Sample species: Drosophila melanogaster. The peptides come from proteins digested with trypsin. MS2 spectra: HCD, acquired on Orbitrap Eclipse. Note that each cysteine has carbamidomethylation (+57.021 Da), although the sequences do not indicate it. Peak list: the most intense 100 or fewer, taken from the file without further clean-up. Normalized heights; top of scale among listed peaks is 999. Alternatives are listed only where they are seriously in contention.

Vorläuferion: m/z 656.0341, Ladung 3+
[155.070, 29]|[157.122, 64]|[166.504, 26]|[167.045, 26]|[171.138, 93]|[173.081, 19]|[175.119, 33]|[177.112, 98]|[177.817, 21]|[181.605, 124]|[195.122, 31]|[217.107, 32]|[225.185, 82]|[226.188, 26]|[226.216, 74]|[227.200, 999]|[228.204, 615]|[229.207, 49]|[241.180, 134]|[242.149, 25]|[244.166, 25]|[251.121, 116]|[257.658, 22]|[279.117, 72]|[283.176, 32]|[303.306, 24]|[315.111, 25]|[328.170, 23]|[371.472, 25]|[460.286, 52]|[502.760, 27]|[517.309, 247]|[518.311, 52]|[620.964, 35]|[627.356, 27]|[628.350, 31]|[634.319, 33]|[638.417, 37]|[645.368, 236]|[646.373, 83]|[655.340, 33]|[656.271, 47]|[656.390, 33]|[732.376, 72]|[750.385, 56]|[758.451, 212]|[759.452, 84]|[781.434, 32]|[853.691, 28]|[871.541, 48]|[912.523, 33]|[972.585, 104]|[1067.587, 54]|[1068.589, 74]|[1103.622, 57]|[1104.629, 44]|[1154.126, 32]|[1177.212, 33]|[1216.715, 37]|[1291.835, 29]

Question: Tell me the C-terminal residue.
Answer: R (arginine).

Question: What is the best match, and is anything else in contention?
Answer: MFLTTGVIMTLLQGSVVR [confident]

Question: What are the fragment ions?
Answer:
  175.119 y(1)
  460.286 y(4)
  517.309 y(5)
  645.368 y(6)
  758.451 y(7)
  871.541 y(8)
  972.585 y(9)
  1103.622 y(10)
  1216.715 y(11)
  279.117 b(2)
  750.385 b(7)
  627.356 y(6)-H2O
  732.376 b(7)-H2O
  251.121 a(2)
  518.311 y(5) isotope
  646.373 y(6) isotope
  759.452 y(7) isotope
  1104.629 y(10) isotope

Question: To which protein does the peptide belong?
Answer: BcDNA.LD28419 (rtet, Q9V395), residues 341 to 358.

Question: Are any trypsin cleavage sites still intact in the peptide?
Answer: No missed sites.

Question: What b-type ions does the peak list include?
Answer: b2 and b7.